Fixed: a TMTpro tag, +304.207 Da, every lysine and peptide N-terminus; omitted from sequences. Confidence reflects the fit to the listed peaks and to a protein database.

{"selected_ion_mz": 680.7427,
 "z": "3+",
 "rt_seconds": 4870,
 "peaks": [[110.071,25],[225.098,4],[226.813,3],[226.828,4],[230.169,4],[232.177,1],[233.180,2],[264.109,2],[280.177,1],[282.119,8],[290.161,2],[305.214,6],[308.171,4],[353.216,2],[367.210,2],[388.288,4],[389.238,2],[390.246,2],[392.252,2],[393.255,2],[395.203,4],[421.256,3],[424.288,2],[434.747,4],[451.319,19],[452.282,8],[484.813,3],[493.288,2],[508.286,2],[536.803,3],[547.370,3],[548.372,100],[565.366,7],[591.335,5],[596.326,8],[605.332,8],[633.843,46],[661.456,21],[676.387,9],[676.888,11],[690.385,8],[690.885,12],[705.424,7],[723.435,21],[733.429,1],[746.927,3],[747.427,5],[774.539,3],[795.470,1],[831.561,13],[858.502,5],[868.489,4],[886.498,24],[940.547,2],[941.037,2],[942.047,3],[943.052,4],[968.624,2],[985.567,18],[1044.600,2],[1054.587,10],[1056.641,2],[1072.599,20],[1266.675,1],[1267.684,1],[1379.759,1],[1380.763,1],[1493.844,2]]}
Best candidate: FLGTYVSHGILPK (prob. 99%)
Elemental formula: C85[13C]14H156N18[15N]4O23 | Theoretical neutral mass: 2039.2065 Da | Matched intensity: 83% | Backbone bonds with an ion: 11 of 12 | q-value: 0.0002 | Protein: Pyruvate, phosphate dikinase (ppdK, Q6MNT6) | Location: 811-823
Fragment annotation:
- 451.319: y1+
- 548.372: y2+
- 661.456: y3+
- 774.539: y4+
- 831.561: y5+
- 968.624: y6+
- 484.813: y6++
- 452.282: b1+
- 565.366: b2+
- 723.435: b4+
- 886.498: b5+
- 985.567: b6+
- 1072.599: b7+
- 605.332: b8++
- 1266.675: b9+
- 633.843: b9++
- 1379.759: b10+
- 690.385: b10++
- 746.927: b11++
- 705.424: b4-H2O+
- 868.489: b5-H2O+
- 1054.587: b7-H2O+
- 596.326: b8-H2O++
- 424.288: a1+
- 858.502: a5+
- 1044.600: a7+
- 225.098: SH internal
- 264.109: SHG-H2O internal
- 282.119: SHG internal
- 308.171: HGI internal
- 395.203: SHGI internal
- 421.256: HGIL internal
- 110.071: Imm-H
- 305.214: whole tag
- 690.885: b10++ isotope
- 747.427: b11++ isotope
- 1267.684: b9+ isotope
- 1380.763: b10+ isotope

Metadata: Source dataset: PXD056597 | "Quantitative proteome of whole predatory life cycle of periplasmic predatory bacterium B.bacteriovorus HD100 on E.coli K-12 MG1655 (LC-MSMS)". Material from Bdellovibrio bacteriovorus HD100 was analysed. Sample conditions: strain: HD100 and K-12 MG1655; material: cell pellet; genotype: wild type; medium: Ca/HEPES buffer. Protease used: trypsin. The mass spectrometer used for acquisition was Orbitrap Fusion Lumos.